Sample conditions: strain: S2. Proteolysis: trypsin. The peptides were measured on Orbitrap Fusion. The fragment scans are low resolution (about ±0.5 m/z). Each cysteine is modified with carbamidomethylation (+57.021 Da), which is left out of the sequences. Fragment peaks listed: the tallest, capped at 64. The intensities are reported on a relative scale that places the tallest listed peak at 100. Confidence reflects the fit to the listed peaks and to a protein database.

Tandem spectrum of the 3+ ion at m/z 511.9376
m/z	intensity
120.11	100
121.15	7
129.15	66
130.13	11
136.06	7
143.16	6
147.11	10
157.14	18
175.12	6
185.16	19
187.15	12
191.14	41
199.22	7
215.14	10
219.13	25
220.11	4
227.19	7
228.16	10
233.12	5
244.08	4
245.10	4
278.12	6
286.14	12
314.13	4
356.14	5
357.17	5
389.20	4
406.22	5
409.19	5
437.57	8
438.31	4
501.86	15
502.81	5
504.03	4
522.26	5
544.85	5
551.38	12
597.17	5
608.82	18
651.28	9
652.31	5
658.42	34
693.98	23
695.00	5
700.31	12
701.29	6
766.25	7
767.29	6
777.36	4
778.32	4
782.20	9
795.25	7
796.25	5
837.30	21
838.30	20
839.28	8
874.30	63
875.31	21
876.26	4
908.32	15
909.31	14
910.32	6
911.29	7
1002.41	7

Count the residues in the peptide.
13 amino acid residues.

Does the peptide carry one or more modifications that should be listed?
Negative.

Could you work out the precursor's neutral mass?
1532.791 Da, the result of (m/z minus 1.00728) times 3.

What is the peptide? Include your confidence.
FAVDVKPEEIQMK
P(correct): 99%
Runners-up: none found

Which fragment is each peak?
- y1, 147.11
- y2, 278.12
- y3, 406.22
- y6, 777.36
- y7, 874.30
- y8, 1002.41
- y8++, 501.86
- y9++, 551.38
- y10++, 608.82
- y11++, 658.42
- y12++, 693.98
- b2, 219.13
- y1-H2O, 129.15
- a2, 191.14
- immonium F, 120.11
- y7 isotope, 875.31

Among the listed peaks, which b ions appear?
b2.

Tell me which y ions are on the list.
y1, y2, y3, y6, y7, y8, y9, y10, y11 and y12.

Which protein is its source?
GM05640p (CG7239, Q95S90, Drosophila melanogaster), residues 82 to 94; number of other genes with the same peptide: 1.

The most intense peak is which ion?
What appears at m/z 120.11 is immonium F, namely the immonium ion of phenylalanine.